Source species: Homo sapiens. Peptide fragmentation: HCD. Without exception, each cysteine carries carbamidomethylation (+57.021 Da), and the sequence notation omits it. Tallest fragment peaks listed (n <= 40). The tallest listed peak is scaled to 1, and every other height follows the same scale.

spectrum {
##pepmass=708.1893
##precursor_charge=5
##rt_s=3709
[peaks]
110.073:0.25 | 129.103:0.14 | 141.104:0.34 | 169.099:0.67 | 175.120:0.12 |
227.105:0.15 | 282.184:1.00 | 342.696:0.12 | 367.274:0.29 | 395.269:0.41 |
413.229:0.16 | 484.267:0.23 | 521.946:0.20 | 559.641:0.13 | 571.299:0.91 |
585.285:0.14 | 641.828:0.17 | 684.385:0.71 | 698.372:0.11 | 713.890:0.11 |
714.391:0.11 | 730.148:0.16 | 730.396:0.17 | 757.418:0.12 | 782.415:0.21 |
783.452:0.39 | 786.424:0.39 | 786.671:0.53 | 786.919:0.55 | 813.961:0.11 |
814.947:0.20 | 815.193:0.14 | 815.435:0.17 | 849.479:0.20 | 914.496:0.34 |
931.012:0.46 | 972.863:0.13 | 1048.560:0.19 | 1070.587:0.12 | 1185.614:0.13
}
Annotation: y1 +R (175.120), y3 +TH (413.229), y4 +A (484.267), y5 +S (571.299), y6 +L (684.385), y6^2+ (342.696), y7 +V (783.452), y8 +M (914.496), y10 +GV (1070.587), y11 +D (1185.614), y14^2+ +SIK (757.418), y15^2+ +L (813.961), y16^2+ +A (849.479), y17^2+ +Y (931.012), y26^3+ (972.863), b2 +PA (169.099), b3 +L (282.184), b4 +L (395.269), b13^2+ (713.890), b14^2+ +H (782.415), b14^3+ (521.946), b15^3+ +L (559.641), b8-NH3 (815.435), a2 (141.104), a4 (367.274), int PE (227.105), imm H (110.073), b13^2+ 13C (714.391)
Putative peptide: PALLPEPNHVMLNHLYALSIKDGVMVLSATHR - 99%
Chemical formula: C159H258N44O43S2; Calculated monoisotopic mass: 3535.8796 Da; Intensity explained: 74%; Backbone bonds with an ion: 19 of 31; Protein match: 5'-AMP-activated protein kinase subunit beta-1 (PRKAB1, Q9Y478); Residues: 225-256; Organism: Homo sapiens; Measured neutral mass: 3535.910 Da; Order not fixed by the main ion series: P1-A2, P5-E6, P7-N13, S19-K21, G23-V24, T30-H31